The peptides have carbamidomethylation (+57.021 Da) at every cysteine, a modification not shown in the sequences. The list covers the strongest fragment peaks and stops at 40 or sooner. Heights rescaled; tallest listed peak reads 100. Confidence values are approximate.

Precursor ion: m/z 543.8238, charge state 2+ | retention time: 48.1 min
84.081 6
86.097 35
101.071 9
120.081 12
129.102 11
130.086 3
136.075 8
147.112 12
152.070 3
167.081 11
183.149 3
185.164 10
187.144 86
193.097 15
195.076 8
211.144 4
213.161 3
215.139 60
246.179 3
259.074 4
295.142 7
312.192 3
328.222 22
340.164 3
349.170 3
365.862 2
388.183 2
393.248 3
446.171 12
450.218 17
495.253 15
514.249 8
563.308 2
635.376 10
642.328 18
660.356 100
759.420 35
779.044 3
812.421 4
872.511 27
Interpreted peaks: y(1) +K at 147.11 | y(3) +SD at 349.17 | y(4) +T at 450.22 | y(5) +I at 563.31 | y(6) +P at 660.36 | y(7) +V at 759.42 | y(8) +I at 872.51 | b(2) +TL at 215.14 | b(3) +I at 328.22 | y(1)-H2O at 129.10 | y(1)-NH3 at 130.09 | a(2) at 187.14 | internal-PI-CO at 183.15 | internal-IV-CO at 185.16 | internal-PI at 211.14 | internal-IV at 213.16 | internal-PIT at 312.19 | internal-PITSD at 514.25 | imm K-NH3 at 84.08 | imm L/I at 86.10
Candidate sequences: {"TLIVPITSDK": "50%", "TLLVPITSDK": "50%"}

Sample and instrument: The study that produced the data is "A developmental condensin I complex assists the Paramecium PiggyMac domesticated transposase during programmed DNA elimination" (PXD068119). The sample is from Paramecium tetraurelia. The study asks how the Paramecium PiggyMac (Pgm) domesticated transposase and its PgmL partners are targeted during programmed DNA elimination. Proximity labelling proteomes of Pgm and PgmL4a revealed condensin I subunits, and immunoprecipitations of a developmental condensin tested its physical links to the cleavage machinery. The protease here was trypsin. Measurements were performed with timsTOF Pro 2 as the instrument.